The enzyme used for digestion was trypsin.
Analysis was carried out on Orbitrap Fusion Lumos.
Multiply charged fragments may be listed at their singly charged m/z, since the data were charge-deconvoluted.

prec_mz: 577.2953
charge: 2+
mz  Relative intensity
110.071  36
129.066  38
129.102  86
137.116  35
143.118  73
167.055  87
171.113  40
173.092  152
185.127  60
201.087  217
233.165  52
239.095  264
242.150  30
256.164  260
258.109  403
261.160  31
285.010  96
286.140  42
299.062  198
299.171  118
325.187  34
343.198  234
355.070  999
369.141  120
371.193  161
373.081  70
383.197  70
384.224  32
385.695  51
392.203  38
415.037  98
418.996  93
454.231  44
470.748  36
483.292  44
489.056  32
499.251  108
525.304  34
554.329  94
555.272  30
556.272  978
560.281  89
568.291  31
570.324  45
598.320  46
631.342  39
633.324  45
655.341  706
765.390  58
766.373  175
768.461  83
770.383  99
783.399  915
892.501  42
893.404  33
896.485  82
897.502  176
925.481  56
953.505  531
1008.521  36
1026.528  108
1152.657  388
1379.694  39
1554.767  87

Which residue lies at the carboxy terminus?
Arginine, R.

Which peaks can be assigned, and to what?
185.127: y1 +R[Label:13C(6)15N(4)], 256.164: y2 +A, 556.272: y5 +GQD, 392.203: y7 2+ +QV, 896.485: y8 +L, 953.505: y9 +G, 201.087: b2 +AE, 258.109: b3 +G, 371.193: b4 +L, 499.251: b5 +Q, 598.320: b6 +V, 655.341: b7 +G, 783.399: b8 +Q, 383.197: y7-H2O 2+, 765.390: b8-H2O, 766.373: b8-NH3, 173.092: a2, 343.198: a4, 570.324: a6, 568.291: precursor-H2O 2+, 143.118: GL-CO internal, 171.113: GL internal, 242.150: LQ internal, 299.171: GLQ internal

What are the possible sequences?
AEGLQVGQDAR[Label:13C(6)15N(4)], probability 99%

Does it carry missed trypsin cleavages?
None were missed.

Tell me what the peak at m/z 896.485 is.
m/z 896.485: y8, the last 8 residues (LQVGQDAR), charge 1+.

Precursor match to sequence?
Theory gives m/z 577.2954; the error is then -0.2 ppm.

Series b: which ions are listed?
b2, b3, b4, b5, b6, b7 and b8.